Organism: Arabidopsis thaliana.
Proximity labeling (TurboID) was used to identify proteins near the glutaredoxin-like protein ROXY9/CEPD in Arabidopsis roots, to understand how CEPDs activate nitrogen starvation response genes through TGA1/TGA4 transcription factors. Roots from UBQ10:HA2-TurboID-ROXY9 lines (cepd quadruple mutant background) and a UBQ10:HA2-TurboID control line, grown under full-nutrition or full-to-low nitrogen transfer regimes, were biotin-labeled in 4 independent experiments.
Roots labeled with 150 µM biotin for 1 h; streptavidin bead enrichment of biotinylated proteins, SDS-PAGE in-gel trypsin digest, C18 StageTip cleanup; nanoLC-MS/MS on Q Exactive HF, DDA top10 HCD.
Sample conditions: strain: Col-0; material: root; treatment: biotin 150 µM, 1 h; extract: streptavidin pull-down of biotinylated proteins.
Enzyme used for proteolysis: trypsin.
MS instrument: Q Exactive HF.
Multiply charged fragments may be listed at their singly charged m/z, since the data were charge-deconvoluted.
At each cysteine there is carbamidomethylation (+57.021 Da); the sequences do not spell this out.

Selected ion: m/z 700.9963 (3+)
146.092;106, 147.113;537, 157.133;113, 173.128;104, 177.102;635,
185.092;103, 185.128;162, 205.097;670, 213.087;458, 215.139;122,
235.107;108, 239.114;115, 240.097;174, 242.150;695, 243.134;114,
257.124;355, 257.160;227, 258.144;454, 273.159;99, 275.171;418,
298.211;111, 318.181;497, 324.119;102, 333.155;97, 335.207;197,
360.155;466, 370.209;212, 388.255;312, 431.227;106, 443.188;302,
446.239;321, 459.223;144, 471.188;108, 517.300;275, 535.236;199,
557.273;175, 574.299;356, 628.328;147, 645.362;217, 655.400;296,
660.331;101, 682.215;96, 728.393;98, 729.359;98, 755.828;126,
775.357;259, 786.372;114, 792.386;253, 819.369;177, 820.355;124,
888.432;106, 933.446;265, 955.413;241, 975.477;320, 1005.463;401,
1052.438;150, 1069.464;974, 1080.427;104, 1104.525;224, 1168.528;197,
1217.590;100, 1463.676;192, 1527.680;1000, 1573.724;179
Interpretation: GFLQQPDFVNM(diox)M(ox)QEIQK
Probability: 90%
Mods: dioxidation on M11 and oxidation on M12
Chemical formula: C91H141N23O30S2
Calculated mass: 2099.9656 Da
Intensity explained: 77%
Bonds covered: 14 of 16
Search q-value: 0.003
Measured neutral mass: 2099.967 Da
Order not fixed by the main ion series: G1-F2, P6-D7
Interpreted peaks:
ion	m/z
y1	147.113
a2	177.102
PD-CO internal	185.092
b2	205.097
PD internal	213.087
EI-CO internal	215.139
LQ internal	242.150
EI internal	243.134
QQ internal	257.124
y2-H2O	257.160
y2-NH3	258.144
y2	275.171
b3	318.181
PDF internal	360.155
LQQ internal	370.209
y3	388.255
b4	446.239
PDFV internal	459.223
y4	517.300
y8^2	535.236
b5-NH3	557.273
b5	574.299
y5-NH3	628.328
y5	645.362
y6-CH4SO	728.393
y12-NH3^2	755.828
y6-NH3	775.357
b7	786.372
y6	792.386
y13-H2O^2	819.369
b8	933.446
y7	955.413
y8-CH4SO	1005.463
y8-NH3	1052.438
y8	1069.464
y9	1168.528
y12-CH4SO	1463.676
y12	1527.680